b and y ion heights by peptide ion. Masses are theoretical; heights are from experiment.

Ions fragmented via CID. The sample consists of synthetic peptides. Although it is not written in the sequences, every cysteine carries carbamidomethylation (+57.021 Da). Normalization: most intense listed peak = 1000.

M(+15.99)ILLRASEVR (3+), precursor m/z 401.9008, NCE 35
moz: 261.127; abundance: 67; ann: b2
moz: 274.187; abundance: 100; ann: y2
moz: 359.204; abundance: 50; ann: y6++
moz: 374.211; abundance: 167; ann: b3
moz: 415.746; abundance: 183; ann: y7++
moz: 472.288; abundance: 1000; ann: y8++
moz: 490.262; abundance: 17; ann: y4
moz: 528.830; abundance: 117; ann: y9++

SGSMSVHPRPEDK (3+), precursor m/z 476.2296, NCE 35
moz: 145.061; abundance: 20; ann: b2
moz: 147.113; abundance: 20; ann: y1
moz: 232.093; abundance: 50; ann: b3
moz: 262.140; abundance: 120; ann: y2
moz: 363.133; abundance: 20; ann: b4
moz: 371.198; abundance: 170; ann: y6++
moz: 392.176; abundance: 20; ann: b8++
moz: 439.728; abundance: 150; ann: y7++
moz: 450.165; abundance: 30; ann: b5
moz: 470.227; abundance: 1000; ann: b9++
moz: 489.262; abundance: 70; ann: y8++
moz: 532.778; abundance: 490; ann: y9++
moz: 583.275; abundance: 230; ann: b11++
moz: 598.298; abundance: 550; ann: y10++
moz: 640.788; abundance: 220; ann: b12++
moz: 641.814; abundance: 610; ann: y11++
moz: 670.325; abundance: 170; ann: y12++
moz: 686.293; abundance: 60; ann: b7
moz: 741.389; abundance: 40; ann: y6

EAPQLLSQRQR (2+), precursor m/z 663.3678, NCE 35
moz: 303.178; abundance: 40; ann: y2
moz: 450.772; abundance: 30; ann: y7++
moz: 459.279; abundance: 10; ann: y3
moz: 539.282; abundance: 30; ann: b5
moz: 563.328; abundance: 340; ann: y9++
moz: 587.337; abundance: 20; ann: y4
moz: 598.847; abundance: 1000; ann: y10++
moz: 652.366; abundance: 20; ann: b6
moz: 674.369; abundance: 30; ann: y5
moz: 787.453; abundance: 30; ann: y6
moz: 900.537; abundance: 10; ann: y7
moz: 1023.558; abundance: 50; ann: b9
moz: 1151.617; abundance: 70; ann: b10

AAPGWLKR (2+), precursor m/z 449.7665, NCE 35
moz: 378.729; abundance: 1000; ann: y6++
moz: 414.248; abundance: 30; ann: y7++
moz: 659.399; abundance: 20; ann: y5
moz: 756.452; abundance: 50; ann: y6

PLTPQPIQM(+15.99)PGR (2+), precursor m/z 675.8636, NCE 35
moz: 211.144; abundance: 70; ann: b2
moz: 312.192; abundance: 320; ann: b3
moz: 329.193; abundance: 100; ann: y3
moz: 407.716; abundance: 40; ann: y7++
moz: 471.745; abundance: 30; ann: y8++
moz: 476.229; abundance: 70; ann: y4
moz: 520.271; abundance: 1000; ann: y9++
moz: 537.303; abundance: 130; ann: b5
moz: 570.795; abundance: 730; ann: y10++
moz: 604.287; abundance: 70; ann: y5
moz: 627.337; abundance: 10; ann: y11++
moz: 717.371; abundance: 20; ann: y6
moz: 747.440; abundance: 30; ann: b7
moz: 814.424; abundance: 730; ann: y7
moz: 875.499; abundance: 30; ann: b8
moz: 942.483; abundance: 50; ann: y8
moz: 1022.534; abundance: 70; ann: b9
moz: 1039.535; abundance: 980; ann: y9
moz: 1140.583; abundance: 130; ann: y10
moz: 1176.608; abundance: 30; ann: b11

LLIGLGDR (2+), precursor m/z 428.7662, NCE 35
moz: 227.175; abundance: 500; ann: b2
moz: 315.682; abundance: 140; ann: y6++
moz: 340.259; abundance: 130; ann: b3
moz: 347.167; abundance: 200; ann: y3
moz: 372.224; abundance: 10; ann: y7++
moz: 397.281; abundance: 70; ann: b4
moz: 460.251; abundance: 60; ann: y4
moz: 510.365; abundance: 140; ann: b5
moz: 517.273; abundance: 420; ann: y5
moz: 630.357; abundance: 1000; ann: y6
moz: 743.441; abundance: 20; ann: y7

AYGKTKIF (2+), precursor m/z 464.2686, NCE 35
moz: 166.086; abundance: 430; ann: y1
moz: 235.108; abundance: 230; ann: b2
moz: 261.140; abundance: 20; ann: b5++
moz: 279.170; abundance: 200; ann: y2
moz: 292.129; abundance: 40; ann: b3
moz: 325.187; abundance: 30; ann: b6++
moz: 347.218; abundance: 400; ann: y6++
moz: 381.729; abundance: 560; ann: b7++
moz: 407.265; abundance: 90; ann: y3
moz: 420.224; abundance: 100; ann: b4
moz: 428.750; abundance: 520; ann: y7++
moz: 508.313; abundance: 220; ann: y4
moz: 521.272; abundance: 110; ann: b5
moz: 636.408; abundance: 70; ann: y5
moz: 649.367; abundance: 290; ann: b6
moz: 693.429; abundance: 1000; ann: y6
moz: 762.451; abundance: 570; ann: b7
moz: 856.493; abundance: 20; ann: y7

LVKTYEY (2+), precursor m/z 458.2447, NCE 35
moz: 182.081; abundance: 440; ann: y1
moz: 213.160; abundance: 260; ann: b2
moz: 303.186; abundance: 30; ann: b5++
moz: 311.124; abundance: 50; ann: y2
moz: 341.255; abundance: 30; ann: b3
moz: 352.169; abundance: 20; ann: y5++
moz: 367.708; abundance: 140; ann: b6++
moz: 442.302; abundance: 30; ann: b4
moz: 575.235; abundance: 50; ann: y4
moz: 605.366; abundance: 110; ann: b5
moz: 703.330; abundance: 1000; ann: y5
moz: 734.408; abundance: 790; ann: b6
moz: 802.398; abundance: 50; ann: y6

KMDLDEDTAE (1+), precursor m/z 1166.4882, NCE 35
moz: 375.170; abundance: 20; ann: b3
moz: 488.254; abundance: 40; ann: b4
moz: 603.281; abundance: 290; ann: b5
moz: 732.323; abundance: 180; ann: b6
moz: 792.326; abundance: 60; ann: y7
moz: 847.350; abundance: 780; ann: b7
moz: 907.353; abundance: 20; ann: y8
moz: 948.398; abundance: 350; ann: b8
moz: 1019.435; abundance: 1000; ann: b9
moz: 1038.393; abundance: 40; ann: y9

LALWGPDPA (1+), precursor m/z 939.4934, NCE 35
moz: 298.213; abundance: 30; ann: b3
moz: 302.135; abundance: 20; ann: y3
moz: 399.187; abundance: 140; ann: y4
moz: 456.209; abundance: 840; ann: y5
moz: 484.292; abundance: 110; ann: b4
moz: 541.313; abundance: 180; ann: b5
moz: 638.366; abundance: 30; ann: b6
moz: 642.288; abundance: 1000; ann: y6
moz: 753.393; abundance: 570; ann: b7
moz: 755.372; abundance: 370; ann: y7
moz: 826.409; abundance: 30; ann: y8
moz: 850.446; abundance: 110; ann: b8